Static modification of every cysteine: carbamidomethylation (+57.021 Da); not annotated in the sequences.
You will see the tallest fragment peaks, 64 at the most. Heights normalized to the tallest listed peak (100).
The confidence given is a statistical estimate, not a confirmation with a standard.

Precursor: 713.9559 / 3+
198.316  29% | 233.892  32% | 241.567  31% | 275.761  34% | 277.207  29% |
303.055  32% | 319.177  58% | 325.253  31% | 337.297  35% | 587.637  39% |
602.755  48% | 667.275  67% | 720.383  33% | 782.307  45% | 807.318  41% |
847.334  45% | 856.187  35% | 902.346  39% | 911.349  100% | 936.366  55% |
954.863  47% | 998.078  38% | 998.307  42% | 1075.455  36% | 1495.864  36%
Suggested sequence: DIKEESDEEEEDDEESGR
Match confidence: very likely
Modifications: none; Calculated monoisotopic mass: 2138.8247 Da; Mass error: +9.9 ppm; Share of listed intensity explained: 51%; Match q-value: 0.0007; Measured neutral mass: 2138.846 Da
Ion assignments:
198.316  29% = unknown | 233.892  32% = unknown | 241.567  31% = unknown | 275.761  34% = unknown | 277.207  29% = unknown |
303.055  32% = unknown | 319.177  58% = y3 | 325.253  31% = unknown | 337.297  35% = unknown | 587.637  39% = unknown |
602.755  48% = b10++ | 667.275  67% = b11++ | 720.383  33% = unknown | 782.307  45% = b13++ | 807.318  41% = y7 |
847.334  45% = unknown | 856.187  35% = unknown | 902.346  39% = b15-H2O++ | 911.349  100% = b15++ | 936.366  55% = y8 |
954.863  47% = b16++ | 998.078  38% = unknown | 998.307  42% = unknown | 1075.455  36% = b9 | 1495.864  36% = unknown

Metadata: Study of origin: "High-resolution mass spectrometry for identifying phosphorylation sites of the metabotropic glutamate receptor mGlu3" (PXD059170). The sample comes from Homo sapiens. Conditions of this sample: strain: HEK293F; material: purified mGlu3-beta-arrestin1-scFv30 protein complex; genotype: co-expression of FLAG-mGlu3, beta-arrestin1-scFv30 and GRK2; medium: SMM293-TII expression medium; time: 48 h post-transfection; extract: Fe-NTA phosphopeptide enrichment of tryptic digest. Digestion of the proteins employed trypsin. Acquisition details: instrument Orbitrap Fusion, fragmentation CID.